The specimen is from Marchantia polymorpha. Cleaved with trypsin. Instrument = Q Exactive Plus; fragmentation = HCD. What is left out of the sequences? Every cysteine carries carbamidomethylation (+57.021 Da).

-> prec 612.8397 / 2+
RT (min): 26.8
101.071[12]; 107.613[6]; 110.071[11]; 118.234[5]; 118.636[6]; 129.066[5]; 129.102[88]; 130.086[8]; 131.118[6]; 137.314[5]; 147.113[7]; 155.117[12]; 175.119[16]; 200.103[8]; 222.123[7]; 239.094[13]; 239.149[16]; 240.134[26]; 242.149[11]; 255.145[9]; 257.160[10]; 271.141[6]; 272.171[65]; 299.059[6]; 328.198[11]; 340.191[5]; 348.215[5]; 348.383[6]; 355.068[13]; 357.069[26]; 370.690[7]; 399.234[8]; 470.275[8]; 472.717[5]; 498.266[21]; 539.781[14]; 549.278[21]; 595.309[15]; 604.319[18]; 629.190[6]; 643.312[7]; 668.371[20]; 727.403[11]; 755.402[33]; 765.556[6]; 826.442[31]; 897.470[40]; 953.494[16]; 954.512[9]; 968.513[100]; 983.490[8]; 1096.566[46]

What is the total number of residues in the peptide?
It has 12 residues.

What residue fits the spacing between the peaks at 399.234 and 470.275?
A residue mass of 71.037, that of alanine (A), matches the observed gap of 71.041.

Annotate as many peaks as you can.
175.119 [y(1) +R]; 272.171 [y(2) +P]; 498.266 [y(4) +PE]; 668.371 [y(6) +GL]; 755.402 [y(7) +S]; 826.442 [y(8) +A]; 897.470 [y(9) +A]; 968.513 [y(10) +A]; 1096.566 [y(11) +Q]; 257.160 [b(2) +KQ]; 328.198 [b(3) +A]; 399.234 [b(4) +A]; 470.275 [b(5) +A]; 727.403 [b(8) +SGL]; 953.494 [b(10) +PE]; 255.145 [y(2)-NH3]; 539.781 [y(11)-H2O^2+]; 239.149 [b(2)-H2O]; 240.134 [b(2)-NH3]; 604.319 [prec-NH3^2+]; 200.103 [internal QA]; 271.141 [internal QAA]; 101.071 [Q immonium]

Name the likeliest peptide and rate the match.
KQAAASGLPEPR - secure

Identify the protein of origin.
phosphoribosylformylglycinamidine synthase (AXG93_2015s1190, A0A176W4C9), residues 717 to 728.